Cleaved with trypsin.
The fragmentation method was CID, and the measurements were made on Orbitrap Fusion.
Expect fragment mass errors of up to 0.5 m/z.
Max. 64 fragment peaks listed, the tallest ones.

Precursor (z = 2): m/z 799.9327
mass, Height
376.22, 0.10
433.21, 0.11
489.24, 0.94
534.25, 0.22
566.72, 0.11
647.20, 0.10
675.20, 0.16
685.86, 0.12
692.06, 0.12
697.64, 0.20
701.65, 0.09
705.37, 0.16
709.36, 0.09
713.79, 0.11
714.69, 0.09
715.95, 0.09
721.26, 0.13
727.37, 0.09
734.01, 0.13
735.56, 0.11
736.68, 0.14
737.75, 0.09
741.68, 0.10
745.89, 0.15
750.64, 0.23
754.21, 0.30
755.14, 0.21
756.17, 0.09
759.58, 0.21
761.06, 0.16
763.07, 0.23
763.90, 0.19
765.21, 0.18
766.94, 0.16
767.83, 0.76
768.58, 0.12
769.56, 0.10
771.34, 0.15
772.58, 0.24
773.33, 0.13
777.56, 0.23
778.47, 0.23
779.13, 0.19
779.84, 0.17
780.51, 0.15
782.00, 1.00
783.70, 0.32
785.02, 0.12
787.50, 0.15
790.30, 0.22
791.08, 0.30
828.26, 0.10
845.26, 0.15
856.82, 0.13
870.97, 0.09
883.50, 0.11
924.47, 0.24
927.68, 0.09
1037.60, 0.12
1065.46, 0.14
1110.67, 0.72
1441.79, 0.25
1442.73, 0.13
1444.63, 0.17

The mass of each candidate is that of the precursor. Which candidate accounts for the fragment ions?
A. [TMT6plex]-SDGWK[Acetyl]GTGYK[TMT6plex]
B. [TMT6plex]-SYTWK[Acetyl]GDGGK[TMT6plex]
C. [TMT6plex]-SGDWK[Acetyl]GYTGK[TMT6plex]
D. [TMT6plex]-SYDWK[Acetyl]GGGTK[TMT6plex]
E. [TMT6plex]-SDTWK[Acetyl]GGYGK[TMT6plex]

Answer: C

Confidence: 0.99
Assignments: 376.22 = y1, 433.21 = y2, 489.24 = b3, 534.25 = y3, 675.20 = b4, 754.21 = y5, 791.08 = precursor-H2O^2+, 845.26 = b5, 924.47 = y6, 1065.46 = b7, 1110.67 = y7